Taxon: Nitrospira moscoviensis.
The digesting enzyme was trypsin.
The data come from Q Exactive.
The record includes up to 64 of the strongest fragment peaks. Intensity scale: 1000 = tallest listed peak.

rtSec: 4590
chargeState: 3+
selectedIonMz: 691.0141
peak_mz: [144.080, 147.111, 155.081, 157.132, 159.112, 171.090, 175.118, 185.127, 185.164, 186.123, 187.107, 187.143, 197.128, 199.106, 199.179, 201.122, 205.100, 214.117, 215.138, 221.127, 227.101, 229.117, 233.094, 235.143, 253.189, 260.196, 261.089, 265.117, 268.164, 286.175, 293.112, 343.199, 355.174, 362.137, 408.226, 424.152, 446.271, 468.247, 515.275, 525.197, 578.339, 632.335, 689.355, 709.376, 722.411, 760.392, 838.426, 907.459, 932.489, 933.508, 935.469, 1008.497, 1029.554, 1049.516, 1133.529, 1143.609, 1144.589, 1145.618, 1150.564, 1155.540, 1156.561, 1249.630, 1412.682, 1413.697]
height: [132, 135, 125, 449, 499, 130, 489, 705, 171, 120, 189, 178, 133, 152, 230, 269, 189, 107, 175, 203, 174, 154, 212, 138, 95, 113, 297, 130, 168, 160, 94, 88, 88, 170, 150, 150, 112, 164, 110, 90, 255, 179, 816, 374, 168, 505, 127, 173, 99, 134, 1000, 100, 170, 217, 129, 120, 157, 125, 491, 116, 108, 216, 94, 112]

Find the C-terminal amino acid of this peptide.
Arginine (R).

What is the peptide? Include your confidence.
IALTMEYVTNPEMGAFKR (98%)

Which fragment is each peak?
157.132 -> a2+; 175.118 -> y1+; 185.127 -> b2+; 268.164 -> int. ALT-H2O; 286.175 -> int. ALT; 362.137 -> int. TME; 424.152 -> int. MEY; 468.247 -> y8++; 525.197 -> int. TMEY; 578.339 -> y5+; 709.376 -> y6+; 838.426 -> y7+; 935.469 -> y8+; 1049.516 -> y9+; 1133.529 -> y10-NH3+; 1150.564 -> y10+; 1249.630 -> y11+; 1412.682 -> y12+; 1413.697 -> y12+ M+1

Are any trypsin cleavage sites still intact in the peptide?
It contains 1, located after K17.

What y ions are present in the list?
y1, y5, y6, y7, y8, y9, y10, y11 and y12.

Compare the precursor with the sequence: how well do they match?
Calculated m/z: 691.0165; error: -3.5 ppm.

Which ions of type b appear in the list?
b2.